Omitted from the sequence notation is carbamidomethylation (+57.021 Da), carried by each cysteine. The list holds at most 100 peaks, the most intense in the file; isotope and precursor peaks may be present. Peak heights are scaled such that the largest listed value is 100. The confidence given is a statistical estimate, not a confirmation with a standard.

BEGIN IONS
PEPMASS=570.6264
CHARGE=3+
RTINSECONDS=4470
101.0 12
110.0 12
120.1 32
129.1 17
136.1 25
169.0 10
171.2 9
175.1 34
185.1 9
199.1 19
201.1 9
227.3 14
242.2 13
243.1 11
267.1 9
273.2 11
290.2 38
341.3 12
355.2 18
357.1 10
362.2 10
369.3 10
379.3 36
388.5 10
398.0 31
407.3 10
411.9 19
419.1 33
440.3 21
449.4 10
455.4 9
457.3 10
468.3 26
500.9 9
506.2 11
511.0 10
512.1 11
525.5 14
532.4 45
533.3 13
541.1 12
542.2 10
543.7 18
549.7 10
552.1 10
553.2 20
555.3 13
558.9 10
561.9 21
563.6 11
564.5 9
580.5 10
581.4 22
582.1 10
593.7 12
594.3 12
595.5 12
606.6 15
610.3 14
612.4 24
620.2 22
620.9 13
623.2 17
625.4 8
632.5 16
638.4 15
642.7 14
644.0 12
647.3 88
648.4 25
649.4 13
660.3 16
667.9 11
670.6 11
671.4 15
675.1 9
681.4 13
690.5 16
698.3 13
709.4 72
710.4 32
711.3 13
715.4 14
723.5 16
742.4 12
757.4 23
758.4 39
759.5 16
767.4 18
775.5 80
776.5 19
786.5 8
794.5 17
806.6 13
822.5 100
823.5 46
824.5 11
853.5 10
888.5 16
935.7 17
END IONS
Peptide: VCAHIGALLQDLEDR
Match probability: 99%
Not ruled out: nothing close
Molecular formula: C72H120N22O24S; Matched intensity: 43%; Backbone bonds with an ion: 10 of 14; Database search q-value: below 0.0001; Taxon: Toxoplasma gondii; Residues the ladder does not order: V1-A3, H4-G6
Marked peaks: 175.1 -> y1, 273.2 -> y2-NH3, 290.2 -> y2, 411.9 -> b8²⁺, 419.1 -> y3, 468.3 -> b4 or b9²⁺, 532.4 -> y4, 533.3 -> y4 M+1, 638.4 -> b6, 647.3 -> y5, 648.4 -> y5 M+1, 690.5 -> y12²⁺, 709.4 -> b7, 710.4 -> b7 M+1, 757.4 -> y6-H2O, 758.4 -> y6-NH3, 759.5 -> y6-NH3 M+1, 775.5 -> y6, 776.5 -> y6 M+1, 822.5 -> b8, 823.5 -> b8 M+1, 888.5 -> y7

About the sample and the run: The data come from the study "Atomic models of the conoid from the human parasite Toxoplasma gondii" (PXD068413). Organism(s): Toxoplasma gondii. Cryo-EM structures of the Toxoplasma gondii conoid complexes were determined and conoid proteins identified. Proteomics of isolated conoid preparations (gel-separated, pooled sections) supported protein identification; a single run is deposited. The protease used was trypsin. Measurements were performed with Orbitrap Eclipse as the instrument. The fragment scans are low resolution (about ±0.5 m/z).